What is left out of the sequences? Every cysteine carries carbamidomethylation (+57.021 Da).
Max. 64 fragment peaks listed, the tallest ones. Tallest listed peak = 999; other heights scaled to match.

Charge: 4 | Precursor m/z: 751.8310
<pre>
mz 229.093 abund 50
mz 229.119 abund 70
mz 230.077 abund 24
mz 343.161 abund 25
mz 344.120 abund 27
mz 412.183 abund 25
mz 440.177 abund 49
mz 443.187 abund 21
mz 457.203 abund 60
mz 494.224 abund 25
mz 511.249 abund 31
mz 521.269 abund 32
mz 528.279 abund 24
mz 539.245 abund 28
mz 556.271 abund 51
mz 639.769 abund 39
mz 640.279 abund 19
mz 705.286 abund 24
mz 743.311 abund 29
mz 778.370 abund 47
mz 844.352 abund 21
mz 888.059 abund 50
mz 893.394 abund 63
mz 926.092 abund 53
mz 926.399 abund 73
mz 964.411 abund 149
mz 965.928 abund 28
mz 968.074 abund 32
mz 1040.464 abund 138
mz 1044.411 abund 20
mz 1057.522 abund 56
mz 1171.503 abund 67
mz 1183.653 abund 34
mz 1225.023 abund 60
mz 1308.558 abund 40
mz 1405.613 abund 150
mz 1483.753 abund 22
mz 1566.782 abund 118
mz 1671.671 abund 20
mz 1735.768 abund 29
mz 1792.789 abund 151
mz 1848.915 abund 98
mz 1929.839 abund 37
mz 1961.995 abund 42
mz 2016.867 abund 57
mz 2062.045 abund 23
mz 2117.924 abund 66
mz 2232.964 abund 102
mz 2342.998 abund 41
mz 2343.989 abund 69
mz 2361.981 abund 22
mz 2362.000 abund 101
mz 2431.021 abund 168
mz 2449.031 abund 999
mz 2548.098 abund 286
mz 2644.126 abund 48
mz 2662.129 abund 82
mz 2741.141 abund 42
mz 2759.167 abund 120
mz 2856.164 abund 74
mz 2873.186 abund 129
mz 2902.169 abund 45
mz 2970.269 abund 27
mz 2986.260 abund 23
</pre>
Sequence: LDNNVSEDTSHGTAGTPHMFDQEASTSR
Est. probability: 99%
Monoisotopic mass: 3003.2901 Da
Precursor mass error: +1.6 ppm
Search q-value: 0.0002
Measured neutral mass: 3003.295 Da
Order taken from the database: T13-T16, Q22-E23, A24-R28
Assignments:
<pre>
mz 229.093 abund 50 (int(NN))
mz 229.119 abund 70 (b2)
mz 230.077 abund 24 (int(DN))
mz 343.161 abund 25 (b3)
mz 344.120 abund 27 (int(DNN))
mz 412.183 abund 25 (?)
mz 440.177 abund 49 (b4-NH3)
mz 443.187 abund 21 (int(DNNV))
mz 457.203 abund 60 (b4)
mz 494.224 abund 25 (?)
mz 511.249 abund 31 (?)
mz 521.269 abund 32 (y5)
mz 528.279 abund 24 (a5)
mz 539.245 abund 28 (b5-NH3)
mz 556.271 abund 51 (b5)
mz 639.769 abund 39 (?)
mz 640.279 abund 19 (?)
mz 705.286 abund 24 (?)
mz 743.311 abund 29 (?)
mz 778.370 abund 47 (y7)
mz 844.352 abund 21 (?)
mz 888.059 abund 50 (y25³⁺)
mz 893.394 abund 63 (y8)
mz 926.092 abund 53 (?)
mz 926.399 abund 73 (?)
mz 964.411 abund 149 (y27³⁺)
mz 965.928 abund 28 (?)
mz 968.074 abund 32 (?)
mz 1040.464 abund 138 (y9)
mz 1044.411 abund 20 (?)
mz 1057.522 abund 56 (?)
mz 1171.503 abund 67 (y10)
mz 1183.653 abund 34 (?)
mz 1225.023 abund 60 (y23²⁺)
mz 1308.558 abund 40 (y11)
mz 1405.613 abund 150 (y12)
mz 1483.753 abund 22 (?)
mz 1566.782 abund 118 (?)
mz 1671.671 abund 20 (?)
mz 1735.768 abund 29 (y16)
mz 1792.789 abund 151 (y17)
mz 1848.915 abund 98 (?)
mz 1929.839 abund 37 (y18)
mz 1961.995 abund 42 (?)
mz 2016.867 abund 57 (y19)
mz 2062.045 abund 23 (?)
mz 2117.924 abund 66 (y20)
mz 2232.964 abund 102 (y21)
mz 2342.998 abund 41 (?)
mz 2343.989 abund 69 (y22-H2O)
mz 2361.981 abund 22 (?)
mz 2362.000 abund 101 (y22)
mz 2431.021 abund 168 (y23-H2O)
mz 2449.031 abund 999 (y23)
mz 2548.098 abund 286 (y24)
mz 2644.126 abund 48 (y25-H2O)
mz 2662.129 abund 82 (y25)
mz 2741.141 abund 42 (?)
mz 2759.167 abund 120 (y26-NH3)
mz 2856.164 abund 74 (?)
mz 2873.186 abund 129 (y27-H2O)
mz 2902.169 abund 45 (?)
mz 2970.269 abund 27 (?)
mz 2986.260 abund 23 (?)
</pre>

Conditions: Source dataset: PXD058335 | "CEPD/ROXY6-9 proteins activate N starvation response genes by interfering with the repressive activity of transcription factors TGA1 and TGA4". Species sampled: Arabidopsis thaliana. The sample: strain: Col-0; material: root; treatment: biotin 150 µM, 1 h; extract: streptavidin pull-down of biotinylated proteins. Protease used: trypsin. The mass spectrometer was Q Exactive HF. Where isotope peaks gave a fragment's charge, it was converted to its singly charged m/z.